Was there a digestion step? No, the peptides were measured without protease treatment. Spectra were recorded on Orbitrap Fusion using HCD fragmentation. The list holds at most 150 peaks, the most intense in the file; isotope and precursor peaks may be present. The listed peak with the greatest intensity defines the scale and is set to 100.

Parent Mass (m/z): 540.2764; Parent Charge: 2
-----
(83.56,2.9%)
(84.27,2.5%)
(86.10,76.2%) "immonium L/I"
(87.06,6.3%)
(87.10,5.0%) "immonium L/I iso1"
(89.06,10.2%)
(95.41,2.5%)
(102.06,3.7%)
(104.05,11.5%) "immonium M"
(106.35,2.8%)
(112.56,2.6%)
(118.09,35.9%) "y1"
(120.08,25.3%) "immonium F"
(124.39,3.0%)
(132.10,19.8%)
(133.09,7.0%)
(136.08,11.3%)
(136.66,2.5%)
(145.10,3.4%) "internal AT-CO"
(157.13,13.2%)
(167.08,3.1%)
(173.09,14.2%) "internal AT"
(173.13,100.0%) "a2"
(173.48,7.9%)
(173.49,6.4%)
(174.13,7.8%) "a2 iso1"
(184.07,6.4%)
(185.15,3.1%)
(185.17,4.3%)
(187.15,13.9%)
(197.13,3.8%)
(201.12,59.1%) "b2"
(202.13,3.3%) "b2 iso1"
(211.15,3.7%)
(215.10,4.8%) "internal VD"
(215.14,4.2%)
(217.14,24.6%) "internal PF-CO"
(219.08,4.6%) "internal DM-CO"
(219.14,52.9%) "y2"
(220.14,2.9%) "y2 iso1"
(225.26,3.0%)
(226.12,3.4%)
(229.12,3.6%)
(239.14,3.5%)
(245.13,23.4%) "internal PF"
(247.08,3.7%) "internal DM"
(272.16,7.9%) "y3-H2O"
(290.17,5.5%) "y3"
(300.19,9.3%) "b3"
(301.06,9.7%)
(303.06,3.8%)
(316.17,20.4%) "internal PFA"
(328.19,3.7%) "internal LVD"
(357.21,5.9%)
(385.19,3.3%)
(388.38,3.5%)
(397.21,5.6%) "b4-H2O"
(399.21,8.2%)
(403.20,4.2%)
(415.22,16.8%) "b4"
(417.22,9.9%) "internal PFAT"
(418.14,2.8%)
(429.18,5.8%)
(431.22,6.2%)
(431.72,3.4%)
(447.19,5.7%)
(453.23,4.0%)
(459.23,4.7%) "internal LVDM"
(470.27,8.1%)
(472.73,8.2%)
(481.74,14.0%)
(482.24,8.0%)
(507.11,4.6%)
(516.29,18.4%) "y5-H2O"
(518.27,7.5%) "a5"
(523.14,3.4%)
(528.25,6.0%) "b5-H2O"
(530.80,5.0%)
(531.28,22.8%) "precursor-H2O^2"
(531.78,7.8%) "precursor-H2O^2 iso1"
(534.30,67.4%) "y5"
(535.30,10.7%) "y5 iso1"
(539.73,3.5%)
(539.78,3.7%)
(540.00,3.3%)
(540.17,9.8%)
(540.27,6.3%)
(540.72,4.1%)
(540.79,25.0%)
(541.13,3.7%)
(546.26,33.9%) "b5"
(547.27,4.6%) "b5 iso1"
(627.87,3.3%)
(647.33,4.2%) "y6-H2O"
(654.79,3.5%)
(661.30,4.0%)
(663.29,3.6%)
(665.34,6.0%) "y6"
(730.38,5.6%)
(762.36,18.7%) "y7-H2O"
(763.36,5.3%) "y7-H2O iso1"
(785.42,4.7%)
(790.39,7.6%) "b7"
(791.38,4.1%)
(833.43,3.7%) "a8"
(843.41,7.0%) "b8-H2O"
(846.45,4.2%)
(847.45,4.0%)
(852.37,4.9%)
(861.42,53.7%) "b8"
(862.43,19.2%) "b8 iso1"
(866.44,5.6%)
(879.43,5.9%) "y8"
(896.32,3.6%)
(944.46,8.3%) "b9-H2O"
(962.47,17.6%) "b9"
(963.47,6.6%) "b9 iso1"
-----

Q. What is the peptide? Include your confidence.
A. SLVDMPFATV
Confidence: firm

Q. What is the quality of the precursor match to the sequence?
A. With a calculated m/z of 540.2757, the error comes to +1.3 ppm.

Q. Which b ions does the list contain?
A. b2, b3, b4, b5, b7, b8 and b9.